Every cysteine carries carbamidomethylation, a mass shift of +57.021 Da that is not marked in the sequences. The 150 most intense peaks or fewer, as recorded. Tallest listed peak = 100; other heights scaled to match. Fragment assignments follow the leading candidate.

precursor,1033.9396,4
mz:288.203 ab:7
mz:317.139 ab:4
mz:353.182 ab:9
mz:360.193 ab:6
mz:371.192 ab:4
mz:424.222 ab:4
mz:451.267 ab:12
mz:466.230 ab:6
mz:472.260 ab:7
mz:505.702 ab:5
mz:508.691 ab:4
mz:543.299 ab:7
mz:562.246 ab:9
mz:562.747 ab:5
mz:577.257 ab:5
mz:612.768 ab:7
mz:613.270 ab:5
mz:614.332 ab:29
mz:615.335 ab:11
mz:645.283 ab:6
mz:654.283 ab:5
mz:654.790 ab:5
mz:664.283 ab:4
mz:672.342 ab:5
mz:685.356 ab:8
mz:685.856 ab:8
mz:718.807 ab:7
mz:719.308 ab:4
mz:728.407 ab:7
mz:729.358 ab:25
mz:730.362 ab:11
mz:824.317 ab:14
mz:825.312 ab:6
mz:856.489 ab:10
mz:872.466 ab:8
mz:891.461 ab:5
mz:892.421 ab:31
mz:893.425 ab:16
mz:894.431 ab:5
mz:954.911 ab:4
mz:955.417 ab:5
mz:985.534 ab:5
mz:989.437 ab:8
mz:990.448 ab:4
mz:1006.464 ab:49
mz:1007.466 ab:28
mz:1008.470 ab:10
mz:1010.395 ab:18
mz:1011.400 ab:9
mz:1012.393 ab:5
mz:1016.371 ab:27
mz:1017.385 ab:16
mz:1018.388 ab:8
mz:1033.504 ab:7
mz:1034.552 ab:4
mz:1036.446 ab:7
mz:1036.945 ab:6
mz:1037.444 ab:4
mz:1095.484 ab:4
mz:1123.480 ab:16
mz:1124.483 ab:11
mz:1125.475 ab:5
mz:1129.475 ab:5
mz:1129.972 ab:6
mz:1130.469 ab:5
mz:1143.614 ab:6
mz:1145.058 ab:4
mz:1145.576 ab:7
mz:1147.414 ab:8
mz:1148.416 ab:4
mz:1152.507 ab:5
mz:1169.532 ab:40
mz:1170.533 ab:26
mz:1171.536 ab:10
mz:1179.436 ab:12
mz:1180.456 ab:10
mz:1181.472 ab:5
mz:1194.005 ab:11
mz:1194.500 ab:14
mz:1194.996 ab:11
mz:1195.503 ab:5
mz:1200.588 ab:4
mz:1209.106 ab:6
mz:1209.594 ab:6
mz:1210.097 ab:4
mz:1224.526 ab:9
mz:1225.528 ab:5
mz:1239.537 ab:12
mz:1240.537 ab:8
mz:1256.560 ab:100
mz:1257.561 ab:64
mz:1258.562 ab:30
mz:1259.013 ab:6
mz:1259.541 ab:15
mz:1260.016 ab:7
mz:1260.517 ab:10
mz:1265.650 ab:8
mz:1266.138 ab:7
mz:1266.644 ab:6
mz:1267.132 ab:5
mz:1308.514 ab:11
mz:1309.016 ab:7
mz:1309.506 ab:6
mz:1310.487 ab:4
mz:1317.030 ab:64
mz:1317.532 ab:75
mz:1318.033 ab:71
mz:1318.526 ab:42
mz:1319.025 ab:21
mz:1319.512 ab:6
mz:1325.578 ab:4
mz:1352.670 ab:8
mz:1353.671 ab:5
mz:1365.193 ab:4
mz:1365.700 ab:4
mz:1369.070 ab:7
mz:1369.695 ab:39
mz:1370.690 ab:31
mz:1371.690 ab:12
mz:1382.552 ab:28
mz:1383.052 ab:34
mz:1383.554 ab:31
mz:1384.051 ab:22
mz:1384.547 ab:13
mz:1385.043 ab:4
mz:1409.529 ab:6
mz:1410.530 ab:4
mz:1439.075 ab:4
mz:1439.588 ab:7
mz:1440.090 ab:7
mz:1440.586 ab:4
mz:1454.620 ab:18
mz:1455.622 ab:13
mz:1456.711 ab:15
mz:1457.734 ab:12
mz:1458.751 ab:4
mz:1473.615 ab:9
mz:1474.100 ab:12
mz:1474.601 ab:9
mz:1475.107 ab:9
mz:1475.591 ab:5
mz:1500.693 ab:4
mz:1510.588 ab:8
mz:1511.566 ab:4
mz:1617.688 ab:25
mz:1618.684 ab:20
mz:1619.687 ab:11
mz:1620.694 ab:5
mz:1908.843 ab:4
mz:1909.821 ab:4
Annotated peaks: 288.203: y2, 451.267: y3, 614.332: y4, 729.358: y5, 892.421: y6, 1006.464: y7, 1169.532: y8, 1256.560: y9, 1500.693: y11, 317.139: b2, 577.257: b4, 664.283: b5, 824.317: b6, 1010.395: b7, 505.702: b7²⁺, 1123.480: b8, 562.246: b8²⁺, 1224.526: b9, 612.768: b9²⁺, 1325.578: b10, 1454.620: b11, 1617.688: b12, 954.911: b15²⁺, 1036.446: b16²⁺, 1129.475: b18²⁺, 1194.005: b19²⁺, 1317.030: b21²⁺, 1382.552: b22²⁺, 989.437: y7-NH3, 1152.507: y8-NH3, 1239.537: y9-NH3, 654.283: b10-H2O²⁺, 718.807: b11-H2O²⁺, 1308.514: b21-NH3²⁺, 1473.615: b24-H2O²⁺, 1095.484: a8, 562.747: b8²⁺+i, 613.270: b9²⁺+i, 615.335: y4+i, 654.790: b10-H2O²⁺+i, 719.308: b11-H2O²⁺+i, 730.362: y5+i, 893.425: y6+i, 894.431: y6+2i, 955.417: b15²⁺+i, 990.448: y7-NH3+i, 1007.466: y7+i, 1008.470: y7+2i, 1011.400: b7+i, 1036.945: b16²⁺+i, 1037.444: b16²⁺+2i, 1124.483: b8+i, 1129.972: b18²⁺+i, 1130.469: b18²⁺+2i, 1170.533: y8+i, 1171.536: y8+2i, 1194.500: b19²⁺+i, 1194.996: b19²⁺+2i, 1195.503: b19²⁺+3i, 1225.528: b9+i, 1240.537: y9-NH3+i, 1257.561: y9+i, 1258.562: y9+2i, 1309.016: b21-NH3²⁺+i, 1317.532: b21²⁺+i, 1318.033: b21²⁺+2i, 1318.526: b21²⁺+3i, 1383.052: b22²⁺+i, 1383.554: b22²⁺+2i, 1384.051: b22²⁺+3i, 1455.622: b11+i, 1618.684: b12+i, 1619.687: b12+2i, 1620.694: b12+3i
Sequences that fit:
1) RCPYSCWLTTEYPGHYGEEMDMISYNYDYYIR (99%)
Mods: only the fixed ones
Calculated mass: 4131.7212 Da
Error: +1.9 ppm
Bonds covered: 24 of 31
Source protein: Dermatopontin (DPT, Q07507)
Species: Homo sapiens
Stretches of unproven order: R1-C2, P3-Y4, P13-H15, G17-E18, M20-D21, I31-R32

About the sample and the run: Sample source (organism): Homo sapiens. For digestion, trypsin was used. Fragmentation type: HCD.